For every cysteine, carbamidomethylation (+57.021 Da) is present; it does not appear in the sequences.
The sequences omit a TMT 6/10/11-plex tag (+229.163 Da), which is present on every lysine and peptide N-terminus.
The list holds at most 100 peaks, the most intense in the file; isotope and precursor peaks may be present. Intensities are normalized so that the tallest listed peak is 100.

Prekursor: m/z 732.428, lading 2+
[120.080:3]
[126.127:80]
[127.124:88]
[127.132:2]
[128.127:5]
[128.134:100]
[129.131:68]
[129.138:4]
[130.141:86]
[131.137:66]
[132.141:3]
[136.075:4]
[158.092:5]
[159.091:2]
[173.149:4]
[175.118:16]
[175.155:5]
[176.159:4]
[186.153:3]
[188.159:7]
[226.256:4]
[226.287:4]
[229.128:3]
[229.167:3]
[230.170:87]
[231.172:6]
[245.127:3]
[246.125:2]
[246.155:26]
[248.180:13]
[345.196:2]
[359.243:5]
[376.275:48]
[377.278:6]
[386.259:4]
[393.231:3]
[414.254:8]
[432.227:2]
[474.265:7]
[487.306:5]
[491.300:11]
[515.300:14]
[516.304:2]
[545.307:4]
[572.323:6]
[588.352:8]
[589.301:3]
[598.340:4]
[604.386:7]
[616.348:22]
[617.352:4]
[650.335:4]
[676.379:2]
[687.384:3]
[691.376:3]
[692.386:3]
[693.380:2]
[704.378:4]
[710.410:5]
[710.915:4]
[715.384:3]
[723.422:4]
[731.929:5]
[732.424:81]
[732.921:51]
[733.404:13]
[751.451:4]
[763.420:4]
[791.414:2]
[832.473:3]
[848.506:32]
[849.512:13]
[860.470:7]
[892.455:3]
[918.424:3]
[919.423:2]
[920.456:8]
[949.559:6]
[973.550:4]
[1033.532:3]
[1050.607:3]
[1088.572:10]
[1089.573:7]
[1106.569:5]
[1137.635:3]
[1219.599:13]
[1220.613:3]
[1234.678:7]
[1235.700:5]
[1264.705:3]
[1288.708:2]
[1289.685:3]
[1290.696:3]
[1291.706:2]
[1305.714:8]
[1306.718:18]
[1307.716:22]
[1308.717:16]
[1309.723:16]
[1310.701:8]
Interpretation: PSTTPFIDK - very strong, 99%
Modifications: only the fixed ones | Molecular formula: C62[13C]8H112N12[15N]2O19 | Bond coverage: 8 of 8 | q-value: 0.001 | Protein match: Microtubule-associated protein 4 (MAP4, P27816) | Position in protein: 898-906 | Species: Homo sapiens | Neutral mass: 1462.841 Da
What each peak is: y1 = 376.275; y2 = 491.300; y3 = 604.386; y4 = 751.451; y5 = 848.506; y6 = 949.559; y7 = 1050.607; y8 = 1137.635; b2 = 414.254; b3 = 515.300; b4 = 616.348; b6 = 860.470; b7 = 973.550; b8 = 1088.572; y1-NH3 = 359.243; b4-H2O = 598.340; a2 = 386.259; a3 = 487.306; a4 = 588.352; a6 = 832.473; parent-H2O++ = 723.422; parent++ = 732.424; F immonium = 120.080; cleaved tag = 230.170; reporter = 126.127; reporter = 127.124; reporter = 127.132; reporter = 128.127; reporter = 128.134; reporter = 129.131; reporter = 129.138; reporter = 130.141; reporter = 131.137; reporter iso1 = 132.141; cleaved tag iso1 = 231.172; y1 iso1 = 377.278; b3 iso1 = 516.304; b4 iso1 = 617.352; parent++ iso1 = 732.921; y5 iso1 = 849.512; b8 iso1 = 1089.573

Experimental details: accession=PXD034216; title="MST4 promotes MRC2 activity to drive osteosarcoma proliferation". Sample organism: Homo sapiens. Experimental condition: strain: SaOS-2; material: osteosarcoma cells; tmt mix: MST4 overexpression and empty vector control, three replicates each. Digest: trypsin. Spectra were recorded on Orbitrap Fusion using HCD fragmentation.